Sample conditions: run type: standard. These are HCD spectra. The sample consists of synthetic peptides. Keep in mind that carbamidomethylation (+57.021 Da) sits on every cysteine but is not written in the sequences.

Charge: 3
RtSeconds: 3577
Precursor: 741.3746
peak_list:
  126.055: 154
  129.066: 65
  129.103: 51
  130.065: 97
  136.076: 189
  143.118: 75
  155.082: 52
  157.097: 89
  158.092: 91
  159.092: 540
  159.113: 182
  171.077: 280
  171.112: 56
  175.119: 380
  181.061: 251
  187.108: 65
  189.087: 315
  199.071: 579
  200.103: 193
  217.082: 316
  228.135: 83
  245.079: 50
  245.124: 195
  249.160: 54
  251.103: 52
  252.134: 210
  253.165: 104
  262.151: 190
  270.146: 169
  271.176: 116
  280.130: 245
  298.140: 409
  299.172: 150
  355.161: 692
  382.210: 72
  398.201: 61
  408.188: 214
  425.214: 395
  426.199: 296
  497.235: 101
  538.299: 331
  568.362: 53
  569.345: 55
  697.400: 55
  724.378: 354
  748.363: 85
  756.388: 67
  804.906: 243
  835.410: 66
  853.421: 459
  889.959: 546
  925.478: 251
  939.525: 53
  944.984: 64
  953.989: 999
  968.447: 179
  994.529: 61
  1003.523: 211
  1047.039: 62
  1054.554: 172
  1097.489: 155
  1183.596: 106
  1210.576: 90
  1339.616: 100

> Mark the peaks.
175.119	y1 +R
262.151	y2 +S
425.214	y3 +Y
538.299	y4 +L
724.378	y5 +W
853.421	y6 +E
968.447	y7 +D
1097.489	y8 +E
1210.576	y9 +I
1339.616	y10 +E
748.363	y11 2+ +R
804.906	y12 2+ +L
889.959	y14 2+ +AV
925.478	y15 2+ +A
953.989	y16 2+ +G
1003.523	y17 2+ +V
1047.039	y18 2+ +S
217.082	b2 +ES
158.092	y1-NH3
245.124	y2-NH3
408.188	y3-NH3
835.410	y6-H2O
944.984	y16-H2O 2+
199.071	b2-H2O
298.140	b3-H2O
355.161	b4-H2O
426.199	b5-H2O
497.235	b6-H2O
994.529	b10-H2O
189.087	a2
129.066	internal GA
129.103	internal VG-CO
143.118	internal AV-CO
157.097	internal VG
159.113	internal SV-CO
171.112	internal AV
187.108	internal SV
200.103	internal GAA
228.135	internal VGA
245.079	internal ED
251.103	internal YS
299.172	internal VGAA
136.076	Imm-Y
159.092	Imm-W

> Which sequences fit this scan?
ESVGAAVLREIEDEWLYSR
How sure: confident, 99%

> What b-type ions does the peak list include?
b2.

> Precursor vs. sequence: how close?
The expected m/z is 741.3744, making the error +0.2 ppm.

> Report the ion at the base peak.
The peak at m/z 953.989 belongs to y16 2+, i.e. the last 16 residues (GAAVLREIEDEWLYSR), charge 2+.